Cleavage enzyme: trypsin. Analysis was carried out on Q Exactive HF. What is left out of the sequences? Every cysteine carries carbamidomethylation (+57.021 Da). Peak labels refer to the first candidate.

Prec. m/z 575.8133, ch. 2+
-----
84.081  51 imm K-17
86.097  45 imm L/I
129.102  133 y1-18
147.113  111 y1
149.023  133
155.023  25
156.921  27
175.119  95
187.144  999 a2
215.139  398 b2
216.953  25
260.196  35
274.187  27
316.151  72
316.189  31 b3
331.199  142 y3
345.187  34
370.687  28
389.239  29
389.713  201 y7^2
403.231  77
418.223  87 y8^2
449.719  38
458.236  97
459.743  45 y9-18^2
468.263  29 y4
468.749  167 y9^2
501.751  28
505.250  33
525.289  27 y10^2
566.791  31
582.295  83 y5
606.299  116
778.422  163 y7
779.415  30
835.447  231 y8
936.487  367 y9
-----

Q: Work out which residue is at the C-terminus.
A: Lysine (K)

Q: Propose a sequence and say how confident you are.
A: TLTGPVNHPSK [almost certain, 99%]

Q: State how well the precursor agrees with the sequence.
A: Taking 575.8144 as the calculated m/z, the error equals -1.9 ppm.